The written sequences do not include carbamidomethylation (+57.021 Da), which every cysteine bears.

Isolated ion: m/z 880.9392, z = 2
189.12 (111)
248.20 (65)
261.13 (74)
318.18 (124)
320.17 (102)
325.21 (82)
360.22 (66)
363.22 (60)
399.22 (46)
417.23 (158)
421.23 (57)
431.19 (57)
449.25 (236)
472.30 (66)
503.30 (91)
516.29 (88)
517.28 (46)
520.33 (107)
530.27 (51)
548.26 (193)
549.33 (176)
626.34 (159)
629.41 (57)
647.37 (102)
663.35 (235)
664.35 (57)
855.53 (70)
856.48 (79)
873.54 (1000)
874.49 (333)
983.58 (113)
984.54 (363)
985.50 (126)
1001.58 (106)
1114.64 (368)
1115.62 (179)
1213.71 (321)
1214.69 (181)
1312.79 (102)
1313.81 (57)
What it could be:
1) MGMEVVLQPINWDTK (confident)
Chemical formula: C78H125N19O23S2
Theoretical neutral mass: 1759.8637 Da
Precursor mass error: +0.1 ppm
Bonds covered: 11 of 14
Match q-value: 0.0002
Order not shown by the fragments: M1-G2, P9-I10, T14-K15
Assignments:
- 873.54: y7
- 1114.64: y9
- 984.54: y8-NH3
- 874.49: y7 M+1
- 1213.71: y10
- 449.25: b4
- 663.35: y5
- 548.26: b5
- 1214.69: y10 M+1
- 1115.62: y9 M+1
- 549.33: y4
- 983.58: y8-H2O
- 189.12: b2
- 520.33: a5
- 1001.58: y8
- 320.17: b3
- 647.37: b6
- 1312.79: y11
- 856.48: y7-NH3
- 855.53: y7-H2O
- 248.20: y2
- 363.22: y3
- 431.19: b4-H2O
- 421.23: a4
- 1313.81: y11 M+1
- 629.41: b6-H2O
- 664.35: y5 M+1
- 530.27: b5-H2O

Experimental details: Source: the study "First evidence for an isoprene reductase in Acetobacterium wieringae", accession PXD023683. Sample details: organism: enrichment culture (Acetobacterium wieringae and Comamonas sp.); material: cells; medium: H2/bicarbonate minimal medium; treatment: isoprene; time: 10 days. The proteins were cleaved with trypsin. Instrument and fragmentation method: Orbitrap Fusion Lumos, HCD. MS2 resolution: low (0.5 m/z tolerance).